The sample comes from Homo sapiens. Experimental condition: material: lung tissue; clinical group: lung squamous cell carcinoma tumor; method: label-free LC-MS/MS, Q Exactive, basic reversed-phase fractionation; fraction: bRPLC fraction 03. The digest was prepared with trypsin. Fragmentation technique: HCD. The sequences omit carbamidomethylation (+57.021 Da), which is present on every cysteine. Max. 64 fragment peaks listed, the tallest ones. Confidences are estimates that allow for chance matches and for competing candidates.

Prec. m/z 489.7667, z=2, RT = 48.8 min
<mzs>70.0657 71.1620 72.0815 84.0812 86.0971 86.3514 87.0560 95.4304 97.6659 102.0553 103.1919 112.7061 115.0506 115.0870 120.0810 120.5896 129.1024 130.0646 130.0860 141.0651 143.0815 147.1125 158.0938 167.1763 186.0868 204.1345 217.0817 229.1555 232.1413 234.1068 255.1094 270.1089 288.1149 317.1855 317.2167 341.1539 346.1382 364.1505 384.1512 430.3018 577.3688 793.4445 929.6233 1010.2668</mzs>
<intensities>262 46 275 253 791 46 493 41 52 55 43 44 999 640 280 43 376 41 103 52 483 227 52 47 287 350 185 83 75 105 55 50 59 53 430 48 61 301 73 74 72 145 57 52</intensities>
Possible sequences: {"[Carbamyl]-AASEFILGK": 0.99}
Molecular formula: C44H71N11O14
Monoisotopic mass: 977.5182 Da
Mass error: +0.7 ppm
Explained intensity: 68%
Cleavages seen: 7 of 8
Protein: Protein mono-ADP-ribosyltransferase PARP9 (PARP9, Q8IXQ6)
Position in protein: 290-298
Organism: Homo sapiens
Measured neutral mass: 977.519 Da
Peak assignments: 147.11: y(1); 204.13: y(2); 317.22: y(3); 430.30: y(4); 577.37: y(5); 793.44: y(7); 115.05: b(1); 186.09: b(2); 129.10: y(1)-H2O; 130.09: y(1)-NH3; 255.11: b(3)-H2O; 384.15: b(4)-H2O; 87.06: a(1); 158.09: a(2); 217.08: internal SE; 346.14: internal SEF-H2O; 364.15: internal SEF; 84.08: imm. K-NH3; 86.10: imm. L/I; 102.06: imm. E; 120.08: imm. F